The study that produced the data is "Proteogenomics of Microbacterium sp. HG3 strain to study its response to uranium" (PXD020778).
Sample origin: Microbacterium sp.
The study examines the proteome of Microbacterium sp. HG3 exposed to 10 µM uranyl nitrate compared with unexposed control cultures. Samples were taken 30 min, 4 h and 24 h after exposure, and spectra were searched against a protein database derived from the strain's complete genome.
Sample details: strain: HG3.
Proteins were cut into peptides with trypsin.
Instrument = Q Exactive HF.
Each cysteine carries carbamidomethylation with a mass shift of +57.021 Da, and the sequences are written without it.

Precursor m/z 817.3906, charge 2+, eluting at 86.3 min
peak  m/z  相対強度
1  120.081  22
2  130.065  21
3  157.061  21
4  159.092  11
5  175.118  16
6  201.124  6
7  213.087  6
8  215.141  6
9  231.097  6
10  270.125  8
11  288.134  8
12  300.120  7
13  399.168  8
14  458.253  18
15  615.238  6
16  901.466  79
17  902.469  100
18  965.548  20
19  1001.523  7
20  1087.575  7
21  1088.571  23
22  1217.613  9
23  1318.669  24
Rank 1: EWTESVPAFQ(deam)PWR [good, 90%]
Mods: deamidation on Q10
Formula: C77H104N18O22
Precursor mass error: +5.7 ppm
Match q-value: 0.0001
Precursor neutral mass: 1632.767 Da
Peak identities: 175.118 (y1 +R) | 458.253 (y3 +PW) | 902.469 (y7) | 1001.523 (y8 +V) | 1088.571 (y9 +S) | 1217.613 (y10 +E) | 1318.669 (y11 +T) | 399.168 (b3-H2O) | 615.238 (b5-H2O) | 288.134 (a2) | 120.081 (imm. F) | 159.092 (imm. W)